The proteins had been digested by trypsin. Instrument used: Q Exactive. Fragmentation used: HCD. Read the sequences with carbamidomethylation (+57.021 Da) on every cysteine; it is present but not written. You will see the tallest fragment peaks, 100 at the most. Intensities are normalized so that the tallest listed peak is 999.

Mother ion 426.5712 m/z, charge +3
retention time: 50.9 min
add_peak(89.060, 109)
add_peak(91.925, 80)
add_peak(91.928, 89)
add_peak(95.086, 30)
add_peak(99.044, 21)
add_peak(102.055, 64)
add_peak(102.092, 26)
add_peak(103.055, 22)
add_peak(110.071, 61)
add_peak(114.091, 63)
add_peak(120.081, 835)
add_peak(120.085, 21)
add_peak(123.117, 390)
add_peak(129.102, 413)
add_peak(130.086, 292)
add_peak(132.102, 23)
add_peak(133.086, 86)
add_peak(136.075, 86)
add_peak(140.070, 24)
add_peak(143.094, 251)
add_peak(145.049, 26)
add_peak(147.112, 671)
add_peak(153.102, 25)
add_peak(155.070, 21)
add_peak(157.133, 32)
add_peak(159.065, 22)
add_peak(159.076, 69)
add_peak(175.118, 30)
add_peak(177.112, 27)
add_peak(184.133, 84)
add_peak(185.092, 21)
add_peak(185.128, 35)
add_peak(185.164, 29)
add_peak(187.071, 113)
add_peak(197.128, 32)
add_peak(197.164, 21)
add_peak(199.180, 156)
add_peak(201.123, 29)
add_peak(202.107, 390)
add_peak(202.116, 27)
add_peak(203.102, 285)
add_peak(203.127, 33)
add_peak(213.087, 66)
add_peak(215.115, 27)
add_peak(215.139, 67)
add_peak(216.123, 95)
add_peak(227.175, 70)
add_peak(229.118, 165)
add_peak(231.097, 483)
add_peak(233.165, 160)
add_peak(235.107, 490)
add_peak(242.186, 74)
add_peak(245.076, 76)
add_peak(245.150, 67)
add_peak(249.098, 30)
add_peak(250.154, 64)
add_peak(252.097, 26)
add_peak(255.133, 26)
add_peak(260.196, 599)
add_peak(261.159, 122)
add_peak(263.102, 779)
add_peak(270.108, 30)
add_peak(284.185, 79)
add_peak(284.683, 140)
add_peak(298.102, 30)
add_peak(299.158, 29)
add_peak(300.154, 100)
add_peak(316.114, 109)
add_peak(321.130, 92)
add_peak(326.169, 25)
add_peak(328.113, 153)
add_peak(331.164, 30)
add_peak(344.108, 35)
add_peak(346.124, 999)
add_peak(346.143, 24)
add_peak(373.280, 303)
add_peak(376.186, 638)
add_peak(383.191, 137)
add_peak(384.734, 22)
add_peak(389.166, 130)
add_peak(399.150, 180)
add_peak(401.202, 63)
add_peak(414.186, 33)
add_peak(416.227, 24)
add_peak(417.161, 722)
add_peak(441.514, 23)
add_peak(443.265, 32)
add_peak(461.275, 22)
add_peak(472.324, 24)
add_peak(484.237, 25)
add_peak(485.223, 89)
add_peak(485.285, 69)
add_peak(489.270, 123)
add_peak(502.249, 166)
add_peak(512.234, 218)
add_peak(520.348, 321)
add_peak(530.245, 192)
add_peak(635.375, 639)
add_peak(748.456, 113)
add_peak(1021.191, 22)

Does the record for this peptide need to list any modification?
Nope.

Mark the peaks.
* 147.112 = y(1) +K
* 260.196 = y(2) +L
* 373.280 = y(3) +L
* 520.348 = y(4) +F
* 635.375 = y(5) +D
* 748.456 = y(6) +I
* 231.097 = b(2) +TE
* 346.124 = b(3) +D
* 417.161 = b(4) +A
* 530.245 = b(5) +L
* 129.102 = y(1)-H2O
* 130.086 = y(1)-NH3
* 242.186 = y(2)-H2O
* 213.087 = b(2)-H2O
* 328.113 = b(3)-H2O
* 399.150 = b(4)-H2O
* 512.234 = b(5)-H2O
* 203.102 = a(2)
* 389.166 = a(4)
* 502.249 = a(5)
* 157.133 = int(AL-CO)
* 159.076 = int(DA-CO)
* 185.128 = int(AL)
* 187.071 = int(DA)
* 199.180 = int(LI-CO)
* 201.123 = int(ID-CO)
* 227.175 = int(LI)
* 229.118 = int(ID)
* 233.165 = int(FL-CO)
* 235.107 = int(DF-CO)
* 245.076 = int(ED)
* 261.159 = int(FL)
* 263.102 = int(DF)
* 298.102 = int(EDA-H2O)
* 300.154 = int(DAL)
* 316.114 = int(EDA)
* 376.186 = int(IDF)
* 489.270 = int(LIDF)
* 102.055 = immonium E
* 120.081 = immonium F

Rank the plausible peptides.
TEDALIDFLLK (confidence 99%)

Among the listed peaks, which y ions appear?
y1, y2, y3, y4, y5 and y6.

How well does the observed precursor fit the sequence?
The error is +0.2 ppm relative to the theoretical m/z of 426.5711.